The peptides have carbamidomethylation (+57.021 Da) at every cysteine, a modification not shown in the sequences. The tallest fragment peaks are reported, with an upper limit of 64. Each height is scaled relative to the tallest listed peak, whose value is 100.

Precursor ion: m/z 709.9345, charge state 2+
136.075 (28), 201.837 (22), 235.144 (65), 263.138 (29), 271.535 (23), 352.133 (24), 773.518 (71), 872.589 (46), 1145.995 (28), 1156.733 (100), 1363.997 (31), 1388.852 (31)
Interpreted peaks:
| m/z | ion |
|---|---|
| 773.518 | y(7) |
| 872.589 | y(8) +V |
| 1156.733 | y(11) +GNL |
| 263.138 | b(2) +YV |
| 235.144 | a(2) |
| 136.075 | imm. Y |
Leading candidate: YVGNLVSLLVTLK (confidence 90%)
Molecular formula: C67H115N15O18; Calculated monoisotopic mass: 1417.8545 Da; Share of listed intensity explained: 68%; Taxon: Ferrimicrobium acidiphilum; Precursor neutral mass: 1417.854 Da

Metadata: Derived from Ferrimicrobium acidiphilum DSM 19497. Sample details: strain: DSM 19497; material: cells. Digest: trypsin. Instrument used: Orbitrap Fusion. Fragmentation used: HCD.